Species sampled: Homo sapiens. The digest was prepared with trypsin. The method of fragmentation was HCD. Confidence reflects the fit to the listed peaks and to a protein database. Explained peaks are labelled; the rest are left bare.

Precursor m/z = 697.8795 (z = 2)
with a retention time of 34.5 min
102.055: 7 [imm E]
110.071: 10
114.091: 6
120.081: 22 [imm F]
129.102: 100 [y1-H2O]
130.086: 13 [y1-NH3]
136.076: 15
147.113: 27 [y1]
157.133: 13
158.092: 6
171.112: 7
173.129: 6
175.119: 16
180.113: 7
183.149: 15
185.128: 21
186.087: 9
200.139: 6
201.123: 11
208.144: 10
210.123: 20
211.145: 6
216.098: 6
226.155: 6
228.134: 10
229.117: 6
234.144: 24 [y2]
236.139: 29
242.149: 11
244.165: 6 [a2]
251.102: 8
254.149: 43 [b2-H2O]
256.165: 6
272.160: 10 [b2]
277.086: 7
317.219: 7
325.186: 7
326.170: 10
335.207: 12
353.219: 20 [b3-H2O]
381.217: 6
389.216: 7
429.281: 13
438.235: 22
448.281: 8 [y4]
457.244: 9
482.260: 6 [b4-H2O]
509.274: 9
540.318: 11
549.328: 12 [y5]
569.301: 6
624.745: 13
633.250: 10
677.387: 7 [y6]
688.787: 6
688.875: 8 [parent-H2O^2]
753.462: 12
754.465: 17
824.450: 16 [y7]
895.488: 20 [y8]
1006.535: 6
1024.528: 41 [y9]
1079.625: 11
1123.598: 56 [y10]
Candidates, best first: {"[Acetyl]-TKVEAFQTTISK": "99%"}
Modifications: acetylation on the N-terminus | Calculated monoisotopic mass: 1393.7453 Da | Mass error: -0.6 ppm | Matched intensity: 49% | From protein: Proteasome activator complex subunit 2 (PSME2, Q9UL46) | Observed mass: 1393.744 Da | Order not fixed by the main ion series: T1-K2, T9-I10